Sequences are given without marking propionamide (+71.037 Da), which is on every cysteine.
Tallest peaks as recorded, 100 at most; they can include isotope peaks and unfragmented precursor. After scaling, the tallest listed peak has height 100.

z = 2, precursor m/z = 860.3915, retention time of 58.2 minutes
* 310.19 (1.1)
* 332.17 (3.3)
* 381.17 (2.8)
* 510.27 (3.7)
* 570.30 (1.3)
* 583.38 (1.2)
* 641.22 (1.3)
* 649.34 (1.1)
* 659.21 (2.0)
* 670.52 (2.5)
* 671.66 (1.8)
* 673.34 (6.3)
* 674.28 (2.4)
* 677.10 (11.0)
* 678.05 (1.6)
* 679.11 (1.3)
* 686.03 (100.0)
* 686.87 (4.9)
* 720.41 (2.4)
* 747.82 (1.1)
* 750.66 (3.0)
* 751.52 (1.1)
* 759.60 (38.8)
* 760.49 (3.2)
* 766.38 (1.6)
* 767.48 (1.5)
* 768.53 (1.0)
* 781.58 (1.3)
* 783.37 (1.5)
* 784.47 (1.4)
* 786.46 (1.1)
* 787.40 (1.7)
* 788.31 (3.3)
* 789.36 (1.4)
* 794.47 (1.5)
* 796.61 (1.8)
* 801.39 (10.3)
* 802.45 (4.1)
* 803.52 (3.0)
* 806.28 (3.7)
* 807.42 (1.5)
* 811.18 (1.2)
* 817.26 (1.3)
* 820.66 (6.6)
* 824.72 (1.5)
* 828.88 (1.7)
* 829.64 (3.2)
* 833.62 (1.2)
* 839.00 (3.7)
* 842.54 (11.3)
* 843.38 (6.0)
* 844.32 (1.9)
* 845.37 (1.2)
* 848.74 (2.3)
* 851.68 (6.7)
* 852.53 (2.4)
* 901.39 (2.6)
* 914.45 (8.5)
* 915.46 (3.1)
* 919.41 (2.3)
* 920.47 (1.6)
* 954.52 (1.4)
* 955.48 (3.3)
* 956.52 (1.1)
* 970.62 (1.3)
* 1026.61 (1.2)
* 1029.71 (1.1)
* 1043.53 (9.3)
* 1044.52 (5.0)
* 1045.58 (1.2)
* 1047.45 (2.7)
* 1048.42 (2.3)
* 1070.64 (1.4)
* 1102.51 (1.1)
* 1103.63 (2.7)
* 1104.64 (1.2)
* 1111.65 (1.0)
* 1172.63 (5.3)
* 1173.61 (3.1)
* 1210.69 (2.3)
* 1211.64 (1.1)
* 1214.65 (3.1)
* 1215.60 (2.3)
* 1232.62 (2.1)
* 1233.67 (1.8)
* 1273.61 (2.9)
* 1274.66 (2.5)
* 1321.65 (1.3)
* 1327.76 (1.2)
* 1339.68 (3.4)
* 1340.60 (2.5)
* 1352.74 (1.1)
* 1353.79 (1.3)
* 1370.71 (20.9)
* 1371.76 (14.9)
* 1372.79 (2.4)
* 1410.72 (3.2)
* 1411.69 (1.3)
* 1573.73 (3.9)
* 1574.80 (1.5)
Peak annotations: [(381.17, "y3"), (510.27, "y4"), (673.34, "y5"), (801.39, "y6"), (914.45, "y7"), (1043.53, "y8"), (1172.63, "y9"), (1273.61, "y10"), (1370.71, "y11"), (686.03, "y11²⁺"), (759.60, "y12²⁺"), (806.28, "b7"), (919.41, "b8"), (1047.45, "b9"), (1210.69, "b10"), (1339.68, "b11"), (1410.72, "b12"), (1573.73, "b13"), (332.17, "b3-H2O"), (788.31, "b7-H2O"), (901.39, "b8-H2O"), (674.28, "y5 iso1"), (789.36, "b7-H2O iso1"), (802.45, "y6 iso1"), (807.42, "b7 iso1"), (915.46, "y7 iso1"), (920.47, "b8 iso1"), (1044.52, "y8 iso1"), (1048.42, "b9 iso1"), (1173.61, "y9 iso1"), (1211.64, "b10 iso1"), (1274.66, "y10 iso1"), (1340.60, "b11 iso1"), (1371.76, "y11 iso1"), (1411.69, "b12 iso1"), (1574.80, "b13 iso1")]
Possible identities:
* DSFPTEEIQYEAYK (0.99)
Calculated monoisotopic mass: 1718.7675 Da
Intensity explained: 66%
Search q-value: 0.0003
Source protein: Phosphoenolpyruvate-protein phosphotransferase (ptsI, Q183J1)
Protein's organism: Clostridioides difficile
Order not fixed by the main ion series: D1-S2

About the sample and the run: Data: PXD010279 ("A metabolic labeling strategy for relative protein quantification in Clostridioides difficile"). The sample was prepared from Clostridioides difficile 630. Sample conditions: strain: 630Δerm; material: cells; extract: cytosolic protein fraction; medium: brain heart infusion (BHI) complex medium; time: late exponential phase; internal standard: 15N-labelled cells grown on 15N-CDCM. The peptides result from digestion with trypsin. The mass spectrometer used was LTQ Orbitrap Velos, with CID as the fragmentation method. Fragment m/z values are accurate only to about 0.5.